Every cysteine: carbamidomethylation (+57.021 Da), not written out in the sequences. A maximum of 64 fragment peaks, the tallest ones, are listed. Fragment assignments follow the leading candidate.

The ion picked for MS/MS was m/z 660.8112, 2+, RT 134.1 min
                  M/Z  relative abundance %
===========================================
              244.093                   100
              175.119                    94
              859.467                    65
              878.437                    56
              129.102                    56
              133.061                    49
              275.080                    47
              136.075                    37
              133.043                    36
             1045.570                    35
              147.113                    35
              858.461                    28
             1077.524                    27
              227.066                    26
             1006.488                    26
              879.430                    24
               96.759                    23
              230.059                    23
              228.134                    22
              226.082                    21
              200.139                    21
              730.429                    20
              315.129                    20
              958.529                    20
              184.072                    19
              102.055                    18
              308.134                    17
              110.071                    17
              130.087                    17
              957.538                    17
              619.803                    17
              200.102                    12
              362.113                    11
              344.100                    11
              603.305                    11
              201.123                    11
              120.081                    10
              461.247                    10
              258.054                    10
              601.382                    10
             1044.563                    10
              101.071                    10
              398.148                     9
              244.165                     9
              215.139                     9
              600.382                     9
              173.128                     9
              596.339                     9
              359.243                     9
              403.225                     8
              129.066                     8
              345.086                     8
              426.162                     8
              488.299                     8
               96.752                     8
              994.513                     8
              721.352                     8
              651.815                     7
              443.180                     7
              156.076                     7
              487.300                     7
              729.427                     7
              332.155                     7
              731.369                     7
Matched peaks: imm. Q (101.071); imm. E (102.055); imm. F (120.081); y1 (175.119); b2-18 (226.082); b2-17 (227.066); b2 (244.093); b3 (315.129); y3 (403.225); b4-17 (426.162); b4 (443.180); y5 (603.305); parent-18^2 (651.815); y6 (731.369); y7 (878.437); y8 (1006.488); y9 (1077.524)
Likeliest peptide: DQAQFQAELDR
Match confidence: secure, 99%
Molecular formula: C55H85N17O21 | Monoisotopic mass: 1319.6106 Da | Precursor mass error: -2.1 ppm | Bonds covered: 7 of 10 | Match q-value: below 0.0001 | From protein: PTTG1IP (TRIADDRAFT_56145, B3RXB0) | Protein positions: 129-139 | Observed mass: 1319.608 Da
Likely interfering peptide: CNSVEEIQALR (2+), giving b2 (275.080); b3 (362.113); y5 (600.382); y7 (858.461); y8 (957.538); y9 (1044.563)

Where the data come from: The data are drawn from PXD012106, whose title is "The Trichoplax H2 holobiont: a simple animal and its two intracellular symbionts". The analysed material came from Trichoplax sp. H2. The proteins underwent trypsin digestion. Spectra were recorded on Q Exactive using HCD fragmentation.